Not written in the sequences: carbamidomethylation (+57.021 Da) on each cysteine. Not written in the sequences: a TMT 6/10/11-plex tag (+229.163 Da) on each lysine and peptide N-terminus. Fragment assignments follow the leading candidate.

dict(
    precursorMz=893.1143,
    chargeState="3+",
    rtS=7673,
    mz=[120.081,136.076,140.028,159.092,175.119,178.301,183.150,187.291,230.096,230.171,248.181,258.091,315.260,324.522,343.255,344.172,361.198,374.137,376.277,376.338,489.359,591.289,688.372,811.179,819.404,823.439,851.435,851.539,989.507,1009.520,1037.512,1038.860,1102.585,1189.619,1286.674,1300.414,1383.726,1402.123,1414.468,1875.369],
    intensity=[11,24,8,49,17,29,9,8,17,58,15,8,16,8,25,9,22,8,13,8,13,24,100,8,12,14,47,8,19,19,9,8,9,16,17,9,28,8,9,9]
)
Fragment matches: [(175.119, "y1+ +R"), (361.198, "y2+ +W"), (591.289, "y4+ +TE"), (819.404, "y6+ +VE"), (989.507, "y8+ +AV"), (1102.585, "y9+ +L"), (1189.619, "y10+ +S"), (1286.674, "y11+ +P"), (1383.726, "y12+ +P"), (343.255, "b1+ +I"), (688.372, "b4+ +ETD"), (851.435, "b5+ +Y"), (1037.512, "b6+ +W"), (344.172, "y2-NH3+"), (315.260, "a1+"), (823.439, "a5+"), (1009.520, "a6+"), (230.096, "int(PC-CO)"), (258.091, "int(PC)"), (136.076, "imm(Y)"), (159.092, "imm(W)"), (230.171, "whole tag")]
Possible peptides:
* IETDYWPCPPSLAVVETEWR	almost certain
Mods: only the fixed ones | Molecular formula: C120[13C]4H182N27[15N]O36S | Theoretical neutral mass: 2676.3097 Da | Matched intensity: 75% | Bond coverage: 13 of 19 | Protein: Dematin (Dmtn, Q9WV69) | Residues: 187-206 | Measured neutral mass: 2676.321 Da | Stretches of unproven order: E2-D4, P7-C8, A13-V14, V15-E16, T17-E18

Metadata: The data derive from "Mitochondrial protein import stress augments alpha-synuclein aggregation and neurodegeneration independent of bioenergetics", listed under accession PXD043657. The biological source of the sample is Mus musculus. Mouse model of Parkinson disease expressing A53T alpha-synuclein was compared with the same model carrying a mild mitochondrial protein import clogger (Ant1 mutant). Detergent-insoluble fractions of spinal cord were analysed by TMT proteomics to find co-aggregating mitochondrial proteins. Experimental condition: material: spinal cord, Triton X-100 insoluble fraction; extract: 0.5% Triton X-100 insoluble fraction. Enzymatic digestion was performed using trypsin. MS used: Orbitrap Fusion Lumos.